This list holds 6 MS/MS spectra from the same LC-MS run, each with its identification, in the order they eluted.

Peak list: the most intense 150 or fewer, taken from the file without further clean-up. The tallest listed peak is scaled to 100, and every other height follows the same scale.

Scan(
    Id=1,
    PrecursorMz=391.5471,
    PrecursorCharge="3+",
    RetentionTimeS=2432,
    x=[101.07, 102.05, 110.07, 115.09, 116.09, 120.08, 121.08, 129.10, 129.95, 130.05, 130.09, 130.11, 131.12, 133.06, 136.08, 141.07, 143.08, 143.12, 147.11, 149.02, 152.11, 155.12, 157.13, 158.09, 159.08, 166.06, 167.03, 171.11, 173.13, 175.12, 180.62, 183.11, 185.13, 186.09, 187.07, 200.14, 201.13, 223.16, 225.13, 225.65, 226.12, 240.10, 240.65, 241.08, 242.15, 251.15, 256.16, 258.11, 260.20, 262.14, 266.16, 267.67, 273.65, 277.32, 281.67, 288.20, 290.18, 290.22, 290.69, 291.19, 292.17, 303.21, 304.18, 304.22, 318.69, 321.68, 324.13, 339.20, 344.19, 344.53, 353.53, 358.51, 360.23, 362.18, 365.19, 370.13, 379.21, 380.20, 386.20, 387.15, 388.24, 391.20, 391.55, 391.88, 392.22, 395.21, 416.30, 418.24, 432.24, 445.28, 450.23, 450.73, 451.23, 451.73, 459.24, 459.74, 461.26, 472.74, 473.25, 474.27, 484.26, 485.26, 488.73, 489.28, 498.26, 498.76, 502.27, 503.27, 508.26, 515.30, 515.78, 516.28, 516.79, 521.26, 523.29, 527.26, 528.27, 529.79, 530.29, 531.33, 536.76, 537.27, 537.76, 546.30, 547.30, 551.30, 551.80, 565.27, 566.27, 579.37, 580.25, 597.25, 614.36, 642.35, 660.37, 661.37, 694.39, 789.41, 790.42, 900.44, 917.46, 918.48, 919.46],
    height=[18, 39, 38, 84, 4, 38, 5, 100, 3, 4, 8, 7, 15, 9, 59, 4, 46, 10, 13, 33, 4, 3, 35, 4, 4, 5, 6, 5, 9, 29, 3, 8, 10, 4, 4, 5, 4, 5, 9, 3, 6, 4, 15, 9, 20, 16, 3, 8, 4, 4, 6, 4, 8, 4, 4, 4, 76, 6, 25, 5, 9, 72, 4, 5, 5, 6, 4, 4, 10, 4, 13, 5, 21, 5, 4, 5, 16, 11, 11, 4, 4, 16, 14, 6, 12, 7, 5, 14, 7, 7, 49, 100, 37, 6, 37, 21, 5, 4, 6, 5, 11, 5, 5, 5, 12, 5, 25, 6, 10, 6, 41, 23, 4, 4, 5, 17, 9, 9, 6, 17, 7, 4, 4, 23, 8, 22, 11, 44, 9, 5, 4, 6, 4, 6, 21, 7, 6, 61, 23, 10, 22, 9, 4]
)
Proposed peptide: AAIQEELDKR (confident, 99%)
Mods: none
Theoretical neutral mass: 1171.6197 Da
Bonds covered: 9 of 9
Observed mass: 1171.619 Da
Matched peaks: 450.73 = y7-NH3++ | 115.09 = a2 | 303.21 = y2 | 789.41 = y6 | 450.23 = y7-H2O++ | 143.08 = b2 | 515.78 = y8++ | 102.05 = imm(E) | 451.23 = y7-NH3++ isotope | 459.24 = y7++ | 175.12 = y1 | 790.42 = y6 isotope | 516.28 = y8++ isotope | 917.46 = y7 | 551.30 = y9++ | 660.37 = y5 | 459.74 = y7++ isotope | 101.07 = imm(Q) | 531.33 = y4 | 418.24 = y3 | 391.55 = parent+++ | 386.20 = y6-H2O++ | 551.80 = y9++ isotope | 900.44 = y7-NH3 | 344.19 = y8+++ | 661.37 = y5 isotope | 395.21 = y6++ | 266.16 = y4++ | 391.88 = parent+++ isotope | 642.35 = y5-H2O | 451.73 = y7-NH3++ 2nd isotope | 321.68 = y5-H2O++ | 304.22 = y2 isotope | 344.53 = y8+++ isotope | 387.15 = internal QEE | 116.09 = a2 isotope | 152.11 = y2++ | 158.09 = y1-NH3 | 256.16 = b3

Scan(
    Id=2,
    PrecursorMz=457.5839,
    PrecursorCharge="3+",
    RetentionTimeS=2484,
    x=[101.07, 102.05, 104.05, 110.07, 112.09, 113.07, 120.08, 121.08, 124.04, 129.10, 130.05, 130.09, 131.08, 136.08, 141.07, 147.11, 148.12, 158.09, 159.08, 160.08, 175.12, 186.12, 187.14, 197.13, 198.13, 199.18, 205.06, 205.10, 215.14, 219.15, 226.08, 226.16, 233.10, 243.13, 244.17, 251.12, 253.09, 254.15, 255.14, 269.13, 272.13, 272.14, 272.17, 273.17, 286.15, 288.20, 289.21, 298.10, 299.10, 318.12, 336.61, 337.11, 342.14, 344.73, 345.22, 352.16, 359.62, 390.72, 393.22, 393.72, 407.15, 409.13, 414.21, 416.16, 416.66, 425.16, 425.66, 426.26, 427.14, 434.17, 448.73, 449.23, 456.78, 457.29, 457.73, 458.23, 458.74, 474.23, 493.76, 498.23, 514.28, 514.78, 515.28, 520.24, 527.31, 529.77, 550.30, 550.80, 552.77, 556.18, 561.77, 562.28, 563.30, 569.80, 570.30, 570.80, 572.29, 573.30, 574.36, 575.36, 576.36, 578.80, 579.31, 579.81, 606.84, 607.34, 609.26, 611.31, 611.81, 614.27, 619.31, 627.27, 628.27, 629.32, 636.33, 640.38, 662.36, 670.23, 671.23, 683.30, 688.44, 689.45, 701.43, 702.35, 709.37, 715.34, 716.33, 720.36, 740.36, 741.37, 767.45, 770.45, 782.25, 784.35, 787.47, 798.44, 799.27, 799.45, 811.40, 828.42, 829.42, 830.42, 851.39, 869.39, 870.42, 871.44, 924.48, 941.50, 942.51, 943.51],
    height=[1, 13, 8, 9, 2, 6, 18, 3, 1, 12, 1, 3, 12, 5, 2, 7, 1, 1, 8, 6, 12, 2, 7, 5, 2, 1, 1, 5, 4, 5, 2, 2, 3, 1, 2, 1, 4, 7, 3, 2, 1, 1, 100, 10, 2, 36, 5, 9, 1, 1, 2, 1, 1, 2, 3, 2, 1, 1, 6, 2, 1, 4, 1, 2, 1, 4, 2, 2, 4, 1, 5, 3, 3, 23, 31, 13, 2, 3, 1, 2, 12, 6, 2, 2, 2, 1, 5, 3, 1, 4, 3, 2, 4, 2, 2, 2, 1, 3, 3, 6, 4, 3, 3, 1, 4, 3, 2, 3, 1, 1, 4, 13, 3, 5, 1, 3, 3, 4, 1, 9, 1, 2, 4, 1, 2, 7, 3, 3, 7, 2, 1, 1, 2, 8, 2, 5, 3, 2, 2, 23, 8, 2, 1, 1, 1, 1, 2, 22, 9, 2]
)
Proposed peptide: GTIIRQEVSDPR (probable, 90%)
Mods: none
Theoretical neutral mass: 1369.7314 Da
Bonds covered: 7 of 11
Observed mass: 1369.730 Da
Matched peaks: 272.17 = y2 | 102.05 = imm(E) | 131.08 = a2 | 175.12 = y1 | 273.17 = y2 isotope | 159.08 = b2 | 254.15 = b3-H2O | 798.44 = b7 | 550.30 = b10++ | 606.84 = y10++ | 474.23 = y4 | 550.80 = b10++ isotope | 255.14 = y2-NH3 | 607.34 = y10++ isotope | 573.30 = y5 | 141.07 = b2-H2O | 799.45 = b7 isotope | 244.17 = a3 | 112.09 = imm(R-NH3) | 390.72 = b7-H2O++ | 158.09 = y1-NH3 | 101.07 = imm(Q) | 770.45 = a7 | 702.35 = y6 | 414.21 = internal RQE | 493.76 = y8++
Looks chimeric with: HC(cam)EENEIERPEDLR (4+), giving 288.20 = y2 | 298.10 = b2 | 427.14 = b3 | 556.18 = b4 | 629.32 = y5 | 670.23 = b5 | 799.27 = b6

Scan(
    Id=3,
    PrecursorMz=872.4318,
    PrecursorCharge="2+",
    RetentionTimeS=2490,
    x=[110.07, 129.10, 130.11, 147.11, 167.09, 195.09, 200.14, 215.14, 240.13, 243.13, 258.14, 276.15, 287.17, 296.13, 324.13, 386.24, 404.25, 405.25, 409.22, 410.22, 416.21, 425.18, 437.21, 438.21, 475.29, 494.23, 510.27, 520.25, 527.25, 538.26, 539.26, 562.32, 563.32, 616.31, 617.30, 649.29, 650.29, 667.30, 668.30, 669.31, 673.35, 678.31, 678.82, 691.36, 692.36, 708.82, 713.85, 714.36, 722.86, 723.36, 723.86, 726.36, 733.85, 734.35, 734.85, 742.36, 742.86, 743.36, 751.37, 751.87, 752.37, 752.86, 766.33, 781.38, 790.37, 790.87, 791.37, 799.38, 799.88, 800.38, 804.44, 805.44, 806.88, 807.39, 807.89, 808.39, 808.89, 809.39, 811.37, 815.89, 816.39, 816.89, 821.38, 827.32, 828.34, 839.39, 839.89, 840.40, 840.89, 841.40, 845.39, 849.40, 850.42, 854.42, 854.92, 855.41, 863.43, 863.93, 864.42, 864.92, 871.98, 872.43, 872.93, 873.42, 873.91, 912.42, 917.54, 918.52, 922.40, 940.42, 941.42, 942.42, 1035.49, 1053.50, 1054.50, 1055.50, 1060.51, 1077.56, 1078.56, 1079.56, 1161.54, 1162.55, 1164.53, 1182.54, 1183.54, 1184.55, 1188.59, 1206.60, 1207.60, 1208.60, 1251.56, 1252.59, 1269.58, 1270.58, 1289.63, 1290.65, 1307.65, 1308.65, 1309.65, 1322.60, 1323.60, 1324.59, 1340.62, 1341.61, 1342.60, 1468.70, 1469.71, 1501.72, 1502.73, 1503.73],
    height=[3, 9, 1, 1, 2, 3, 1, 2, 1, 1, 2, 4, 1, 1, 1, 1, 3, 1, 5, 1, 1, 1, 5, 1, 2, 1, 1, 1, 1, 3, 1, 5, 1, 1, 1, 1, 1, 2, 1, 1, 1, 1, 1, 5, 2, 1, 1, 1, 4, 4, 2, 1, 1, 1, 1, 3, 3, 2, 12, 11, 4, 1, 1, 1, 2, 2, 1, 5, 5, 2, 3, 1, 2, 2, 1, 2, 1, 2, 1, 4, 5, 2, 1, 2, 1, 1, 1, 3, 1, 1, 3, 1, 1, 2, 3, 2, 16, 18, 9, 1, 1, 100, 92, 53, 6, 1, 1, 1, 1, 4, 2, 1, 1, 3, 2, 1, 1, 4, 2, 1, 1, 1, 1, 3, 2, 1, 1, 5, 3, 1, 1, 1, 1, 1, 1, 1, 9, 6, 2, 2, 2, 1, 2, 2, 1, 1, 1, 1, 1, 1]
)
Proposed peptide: IEGHTEC(cam)LIESAKEK (confident, 99%)
Mods: carbamidomethylation on C7
Theoretical neutral mass: 1742.8509 Da
Bonds covered: 13 of 14
Observed mass: 1742.849 Da
Matched peaks: 872.43 = parent++ | 872.93 = parent++ isotope | 873.42 = parent++ 2nd isotope | 863.93 = parent-H2O++ isotope | 863.43 = parent-H2O++ | 751.37 = y13++ | 751.87 = y13++ isotope | 129.10 = y1-H2O | 864.42 = parent-H2O++ 2nd isotope | 1307.65 = y11 | 1308.65 = y11 isotope | 437.21 = b4 | 799.38 = b14++ | 1206.60 = y10 | 409.22 = a4 | 799.88 = b14++ isotope | 691.36 = y6 | 562.32 = y5 | 816.39 = y14++ isotope | 752.37 = y13++ 2nd isotope | 815.89 = y14++ | 722.86 = y12++ | 1077.56 = y9 | 723.36 = y12++ isotope | 940.42 = b8 | 276.15 = y2 | 1053.50 = b9 | 742.86 = y13-H2O++ isotope | 742.36 = y13-H2O++ | 1207.60 = y10 isotope | 538.26 = b5 | 404.25 = y3 | 1182.54 = b10 | 804.44 = y7 | 110.07 = imm(H) | 195.09 = internal GH | 667.30 = b6 | 1078.56 = y9 isotope | 258.14 = y2-H2O | 807.39 = y14-H2O++ isotope | 1309.65 = y11 2nd isotope | 1322.60 = b12-H2O | 1054.50 = b9 isotope | 1183.54 = b10 isotope | 800.38 = b14++ 2nd isotope | 167.09 = internal GH-CO | 1340.62 = b12 | 816.89 = y14++ 2nd isotope | 475.29 = y4 | 806.88 = y14-H2O++ | 790.87 = b14-H2O++ isotope | 215.14 = a2 | 941.42 = b8 isotope | 808.39 = y14-H2O++ 3rd isotope | 790.37 = b14-H2O++ | 743.36 = y13-H2O++ 2nd isotope | 1323.60 = b12-H2O isotope | 723.86 = y12++ 2nd isotope | 692.36 = y6 isotope | 1341.61 = b12 isotope | 243.13 = b2 | 713.85 = y12-H2O++ | 1501.72 = y13 | 563.32 = y5 isotope | 1502.73 = y13 isotope | 147.11 = y1 | 1269.58 = b11 | 296.13 = internal GHT | 438.21 = b4 isotope | 714.36 = y12-H2O++ isotope | 200.14 = internal AK | 1208.60 = y10 2nd isotope | 649.29 = b6-H2O | 805.44 = y7 isotope | 1468.70 = b13 | 807.89 = y14-H2O++ 2nd isotope | 1270.58 = b11 isotope | 410.22 = a4 isotope | 520.25 = b5-H2O | 416.21 = internal ESAK | 1469.71 = b13 isotope | 539.26 = b5 isotope | 668.30 = b6 isotope | 1289.63 = y11-H2O | 791.37 = b14-H2O++ 2nd isotope | 1251.56 = b11-H2O | 425.18 = internal EGHT | 1079.56 = y9 2nd isotope | 673.35 = y6-H2O | 510.27 = a5 | 1184.55 = b10 2nd isotope | 1035.49 = b9-H2O | 912.42 = a8 | 922.40 = b8-H2O | 1188.59 = y10-H2O | 405.25 = y3 isotope | 287.17 = internal SAK | 1055.50 = b9 2nd isotope | 1164.53 = b10-H2O | 324.13 = internal EGH | 1503.73 = y13 2nd isotope | 942.42 = b8 2nd isotope | 1342.60 = b12 2nd isotope | 669.31 = b6 2nd isotope | 527.25 = b9++ | 386.24 = y3-H2O | 130.11 = y1-H2O isotope | 650.29 = b6-H2O isotope

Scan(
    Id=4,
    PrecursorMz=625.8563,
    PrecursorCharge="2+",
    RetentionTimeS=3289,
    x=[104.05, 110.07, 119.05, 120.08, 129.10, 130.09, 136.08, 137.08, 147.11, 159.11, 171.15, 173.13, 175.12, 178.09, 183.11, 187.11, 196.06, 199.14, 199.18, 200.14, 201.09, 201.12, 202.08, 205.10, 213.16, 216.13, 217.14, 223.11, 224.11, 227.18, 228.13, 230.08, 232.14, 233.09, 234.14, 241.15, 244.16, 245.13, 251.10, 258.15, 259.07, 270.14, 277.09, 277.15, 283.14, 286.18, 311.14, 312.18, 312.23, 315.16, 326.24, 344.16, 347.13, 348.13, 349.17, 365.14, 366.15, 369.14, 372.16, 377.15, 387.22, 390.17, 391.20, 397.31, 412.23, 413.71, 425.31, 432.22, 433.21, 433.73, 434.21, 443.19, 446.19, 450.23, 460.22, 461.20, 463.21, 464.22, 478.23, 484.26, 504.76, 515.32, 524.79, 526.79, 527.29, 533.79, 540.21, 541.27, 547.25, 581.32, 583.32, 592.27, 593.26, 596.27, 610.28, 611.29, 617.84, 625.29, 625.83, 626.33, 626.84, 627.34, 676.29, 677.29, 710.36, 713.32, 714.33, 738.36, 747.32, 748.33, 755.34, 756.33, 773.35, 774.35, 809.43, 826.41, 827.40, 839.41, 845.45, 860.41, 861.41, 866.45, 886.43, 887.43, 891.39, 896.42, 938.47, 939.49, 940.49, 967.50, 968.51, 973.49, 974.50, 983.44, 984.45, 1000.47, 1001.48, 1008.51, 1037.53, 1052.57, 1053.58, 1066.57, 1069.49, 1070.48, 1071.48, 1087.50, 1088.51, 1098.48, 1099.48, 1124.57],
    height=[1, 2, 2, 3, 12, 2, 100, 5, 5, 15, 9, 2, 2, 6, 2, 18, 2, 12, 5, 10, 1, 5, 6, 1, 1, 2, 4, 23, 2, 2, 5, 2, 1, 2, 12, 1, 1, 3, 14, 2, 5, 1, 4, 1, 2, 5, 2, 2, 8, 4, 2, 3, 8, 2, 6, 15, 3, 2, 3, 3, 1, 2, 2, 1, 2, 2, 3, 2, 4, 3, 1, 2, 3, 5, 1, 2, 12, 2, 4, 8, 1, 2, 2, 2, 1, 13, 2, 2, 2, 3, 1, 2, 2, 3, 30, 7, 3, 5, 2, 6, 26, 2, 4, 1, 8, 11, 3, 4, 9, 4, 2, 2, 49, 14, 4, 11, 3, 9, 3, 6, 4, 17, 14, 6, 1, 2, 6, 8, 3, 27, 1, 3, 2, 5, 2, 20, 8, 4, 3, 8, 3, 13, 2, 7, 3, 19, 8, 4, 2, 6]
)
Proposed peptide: VVLLLGDEHQK (probable, 90%)
Mods: none
Theoretical neutral mass: 1249.7030 Da
Bonds covered: 7 of 10
Observed mass: 1249.698 Da
Matched peaks: 199.14 = b2 | 129.10 = y1-H2O | 826.41 = y7 | 713.32 = y6 | 171.15 = a2 | 1052.57 = y9 | 312.23 = b3 | 939.49 = y8 | 147.11 = y1 | 714.33 = y6 isotope | 827.40 = y7 isotope | 940.49 = y8 isotope | 1053.58 = y9 isotope | 425.31 = b4 | 526.79 = y9++ | 541.27 = y4 | 258.15 = y2-NH3 | 110.07 = imm(H) | 413.71 = y7++ | 412.23 = y3 | 130.09 = y1-NH3 | 397.31 = a4 | 527.29 = y9++ isotope
Looks chimeric with: YSNLYFNDSK (2+), giving 234.14 = y2 | 251.10 = b2 | 349.17 = y3 | 365.14 = b3 | 463.21 = y4 | 478.23 = b4 | 610.28 = y5 | 773.35 = y6 | 886.43 = y7 | 1000.47 = y8 | 1087.50 = y9

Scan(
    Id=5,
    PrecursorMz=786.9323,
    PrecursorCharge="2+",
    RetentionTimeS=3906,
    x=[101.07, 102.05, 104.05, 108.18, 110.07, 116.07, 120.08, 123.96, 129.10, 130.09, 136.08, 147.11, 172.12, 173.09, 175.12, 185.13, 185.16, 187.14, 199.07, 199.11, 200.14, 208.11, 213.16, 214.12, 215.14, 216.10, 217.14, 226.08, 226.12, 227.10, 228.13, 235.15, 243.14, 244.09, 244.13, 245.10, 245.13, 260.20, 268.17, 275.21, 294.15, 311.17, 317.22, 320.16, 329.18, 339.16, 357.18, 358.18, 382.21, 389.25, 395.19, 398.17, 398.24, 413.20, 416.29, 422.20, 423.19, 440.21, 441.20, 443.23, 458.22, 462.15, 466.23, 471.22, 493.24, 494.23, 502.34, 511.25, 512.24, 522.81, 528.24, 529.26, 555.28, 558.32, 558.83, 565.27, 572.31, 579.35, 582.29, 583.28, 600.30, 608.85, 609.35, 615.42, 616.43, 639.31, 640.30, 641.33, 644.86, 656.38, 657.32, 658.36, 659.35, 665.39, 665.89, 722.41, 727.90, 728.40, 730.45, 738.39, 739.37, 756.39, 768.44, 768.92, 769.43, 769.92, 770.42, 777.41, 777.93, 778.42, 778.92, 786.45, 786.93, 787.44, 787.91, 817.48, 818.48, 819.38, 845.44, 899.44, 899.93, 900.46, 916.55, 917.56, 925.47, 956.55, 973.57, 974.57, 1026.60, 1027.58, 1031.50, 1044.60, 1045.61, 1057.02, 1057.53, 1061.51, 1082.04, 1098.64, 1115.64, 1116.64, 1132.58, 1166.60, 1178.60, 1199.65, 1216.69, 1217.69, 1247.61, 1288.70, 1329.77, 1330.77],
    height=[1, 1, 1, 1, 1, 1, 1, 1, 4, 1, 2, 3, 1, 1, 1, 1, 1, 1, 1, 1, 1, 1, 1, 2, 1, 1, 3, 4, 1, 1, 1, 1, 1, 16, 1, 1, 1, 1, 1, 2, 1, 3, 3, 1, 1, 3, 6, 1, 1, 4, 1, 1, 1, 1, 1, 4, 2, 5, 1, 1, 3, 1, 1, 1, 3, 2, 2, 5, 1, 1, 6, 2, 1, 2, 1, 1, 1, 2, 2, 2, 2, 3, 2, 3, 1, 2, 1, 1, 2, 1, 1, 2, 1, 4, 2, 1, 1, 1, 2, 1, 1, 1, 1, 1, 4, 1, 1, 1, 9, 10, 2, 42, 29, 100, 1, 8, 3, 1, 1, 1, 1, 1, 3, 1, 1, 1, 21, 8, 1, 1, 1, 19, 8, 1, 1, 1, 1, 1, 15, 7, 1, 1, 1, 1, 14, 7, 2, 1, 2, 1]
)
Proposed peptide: ENLTAAGVSDLLNKK (confident, 99%)
Mods: none
Theoretical neutral mass: 1571.8519 Da
Bonds covered: 13 of 14
Observed mass: 1571.850 Da
Matched peaks: 786.93 = parent++ | 973.57 = y9 | 1044.60 = y10 | 244.09 = b2 | 1115.64 = y11 | 1216.69 = y12 | 778.42 = parent-NH3++ | 777.93 = parent-H2O++ | 817.48 = y7 | 1045.61 = y10 isotope | 974.57 = y9 isotope | 1116.64 = y11 isotope | 1217.69 = y12 isotope | 357.18 = b3 | 440.21 = b4-H2O | 511.25 = b5-H2O | 129.10 = y1-H2O | 665.39 = y13++ | 389.25 = y3 | 226.08 = b2-H2O | 339.16 = b3-H2O | 916.55 = y8 | 147.11 = y1 | 818.48 = y7 isotope | 608.85 = y12++ | 458.22 = b4 | 615.42 = y5 | 665.89 = y13++ isotope | 1329.77 = y13 | 600.30 = b6 | 529.26 = b5 | 582.29 = b6-H2O | 609.35 = y12++ isotope | 502.34 = y4 | 275.21 = y2 | 583.28 = b6-NH3 | 639.31 = b7-H2O | 558.32 = y11++ | 215.14 = internal LT | 216.10 = a2 | 102.05 = a1 | 1330.77 = y13 isotope | 722.41 = y14++ | 228.13 = internal NL | 441.20 = b4-NH3 | 657.32 = b7 | 956.55 = y9-NH3 | 756.39 = b8 | 130.09 = y1-NH3 | 522.81 = y10++ | 329.18 = a3 | 245.10 = b2 isotope | 1027.58 = y10-NH3 | 200.14 = internal NL-CO | 558.83 = y11++ isotope | 1166.60 = b12-H2O | 173.09 = internal TA | 243.14 = internal NK | 1199.65 = y12-NH3 | 616.43 = y5 isotope | 656.38 = y13-H2O++ | 226.12 = internal TAA-H2O | 187.14 = internal LT-CO | 572.31 = a6 | 358.18 = b3 isotope | 244.13 = internal TAA

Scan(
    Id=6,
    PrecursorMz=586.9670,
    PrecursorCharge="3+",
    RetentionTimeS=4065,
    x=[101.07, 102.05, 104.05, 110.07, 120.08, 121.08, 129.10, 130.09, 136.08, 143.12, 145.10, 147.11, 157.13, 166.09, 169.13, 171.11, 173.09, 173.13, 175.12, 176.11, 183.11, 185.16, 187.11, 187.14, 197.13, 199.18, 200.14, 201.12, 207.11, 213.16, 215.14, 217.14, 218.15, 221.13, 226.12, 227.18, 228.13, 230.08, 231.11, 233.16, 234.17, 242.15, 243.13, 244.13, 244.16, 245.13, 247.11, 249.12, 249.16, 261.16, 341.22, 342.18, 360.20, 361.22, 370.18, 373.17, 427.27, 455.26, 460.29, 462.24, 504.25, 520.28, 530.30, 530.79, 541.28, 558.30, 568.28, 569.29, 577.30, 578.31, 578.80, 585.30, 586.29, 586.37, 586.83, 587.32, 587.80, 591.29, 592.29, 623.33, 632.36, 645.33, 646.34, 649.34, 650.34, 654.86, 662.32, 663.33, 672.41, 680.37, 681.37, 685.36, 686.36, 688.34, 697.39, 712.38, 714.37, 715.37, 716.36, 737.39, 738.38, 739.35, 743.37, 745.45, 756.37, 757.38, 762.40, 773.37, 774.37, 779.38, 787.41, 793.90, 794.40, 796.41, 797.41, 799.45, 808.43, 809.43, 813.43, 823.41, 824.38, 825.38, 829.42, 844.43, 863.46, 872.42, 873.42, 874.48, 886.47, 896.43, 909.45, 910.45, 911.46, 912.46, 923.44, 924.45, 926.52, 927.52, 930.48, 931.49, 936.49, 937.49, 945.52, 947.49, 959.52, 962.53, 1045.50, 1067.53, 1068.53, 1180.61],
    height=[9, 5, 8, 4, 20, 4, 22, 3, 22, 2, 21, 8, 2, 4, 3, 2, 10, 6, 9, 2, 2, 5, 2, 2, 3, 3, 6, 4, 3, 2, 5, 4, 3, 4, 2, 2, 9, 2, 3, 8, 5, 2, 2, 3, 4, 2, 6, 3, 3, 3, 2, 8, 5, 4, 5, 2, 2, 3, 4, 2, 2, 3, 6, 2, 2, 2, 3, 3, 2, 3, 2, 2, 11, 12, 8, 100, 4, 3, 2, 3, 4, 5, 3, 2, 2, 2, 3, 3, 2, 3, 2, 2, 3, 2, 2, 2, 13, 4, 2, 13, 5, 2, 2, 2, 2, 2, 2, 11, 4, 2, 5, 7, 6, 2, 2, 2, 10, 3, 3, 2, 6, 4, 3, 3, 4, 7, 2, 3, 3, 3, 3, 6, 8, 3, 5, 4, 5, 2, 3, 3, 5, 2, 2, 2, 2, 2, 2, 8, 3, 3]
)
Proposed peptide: TAYDKIMQAGGYVSVR (confident, 99%)
Mods: none
Theoretical neutral mass: 1757.8771 Da
Bonds covered: 13 of 15
Observed mass: 1757.879 Da
Matched peaks: 136.08 = imm(Y) | 145.10 = a2 | 737.39 = y7 | 173.09 = b2 | 808.43 = y8 | 101.07 = imm(Q) | 175.12 = y1 | 104.05 = imm(M) | 1067.53 = y10 | 793.90 = y14++ | 794.40 = y14++ isotope | 936.49 = y9 | 360.20 = y7-H2O++ | 460.29 = y4 | 361.22 = y3 | 1068.53 = y10 isotope | 680.37 = y6 | 520.28 = internal YDKI | 809.43 = y8 isotope | 1180.61 = y11 | 646.34 = y12-NH3++ | 829.42 = y15++ | 712.38 = y13++ | 823.41 = b7 | 654.86 = y12++ | 937.49 = y9 isotope | 681.37 = y6 isotope

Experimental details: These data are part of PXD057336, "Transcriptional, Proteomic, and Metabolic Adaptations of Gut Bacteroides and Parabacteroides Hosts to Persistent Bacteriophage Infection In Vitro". Cleaved with trypsin. Acquisition details: instrument Orbitrap Exploris 480, fragmentation HCD.